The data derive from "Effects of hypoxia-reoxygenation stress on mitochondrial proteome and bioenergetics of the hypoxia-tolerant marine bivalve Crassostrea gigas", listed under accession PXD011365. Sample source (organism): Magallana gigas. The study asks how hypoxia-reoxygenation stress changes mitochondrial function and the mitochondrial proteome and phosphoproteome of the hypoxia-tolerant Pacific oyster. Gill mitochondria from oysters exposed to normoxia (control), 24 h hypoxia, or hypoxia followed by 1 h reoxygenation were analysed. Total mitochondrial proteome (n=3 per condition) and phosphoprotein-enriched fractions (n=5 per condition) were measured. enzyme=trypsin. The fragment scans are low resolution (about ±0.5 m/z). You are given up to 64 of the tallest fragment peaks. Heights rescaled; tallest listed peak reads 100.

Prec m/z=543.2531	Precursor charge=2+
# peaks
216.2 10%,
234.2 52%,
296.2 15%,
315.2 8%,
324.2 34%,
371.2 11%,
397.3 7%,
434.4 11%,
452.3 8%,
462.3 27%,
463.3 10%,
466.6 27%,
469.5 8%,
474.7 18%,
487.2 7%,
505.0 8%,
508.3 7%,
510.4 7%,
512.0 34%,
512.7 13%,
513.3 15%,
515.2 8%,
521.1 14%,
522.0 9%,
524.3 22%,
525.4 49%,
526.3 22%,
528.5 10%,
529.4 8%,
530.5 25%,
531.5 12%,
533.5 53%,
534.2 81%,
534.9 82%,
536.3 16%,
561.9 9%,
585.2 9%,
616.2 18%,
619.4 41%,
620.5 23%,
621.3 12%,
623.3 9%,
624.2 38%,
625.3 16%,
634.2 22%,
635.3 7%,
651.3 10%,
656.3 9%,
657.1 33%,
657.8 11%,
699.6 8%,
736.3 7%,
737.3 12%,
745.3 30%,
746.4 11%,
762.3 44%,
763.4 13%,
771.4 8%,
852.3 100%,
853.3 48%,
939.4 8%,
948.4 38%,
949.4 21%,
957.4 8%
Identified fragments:
m/z 234.2: y2+ +SK
m/z 462.3: y4+ +ID
m/z 634.2: y6+ +GD
m/z 762.3: y7+ +Q
m/z 948.4: y8+ +W
m/z 474.7: y8++
m/z 324.2: b2+ +HW
m/z 452.3: b3+ +Q
m/z 624.2: b5+ +GD
m/z 737.3: b6+ +I
m/z 852.3: b7+ +D
m/z 939.4: b8+ +S
m/z 616.2: y6-H2O+
m/z 296.2: a2+
m/z 534.2: parent-H2O++
m/z 463.3: y4+ isotope
m/z 625.3: b5+ isotope
m/z 635.3: y6+ isotope
m/z 763.4: y7+ isotope
m/z 853.3: b7+ isotope
m/z 949.4: y8+ isotope
Proposed peptide: HWQGDIDSK
How sure: very strong, 99%
Precursor mass error: -2.0 ppm | Cleavages seen: 7 of 8 | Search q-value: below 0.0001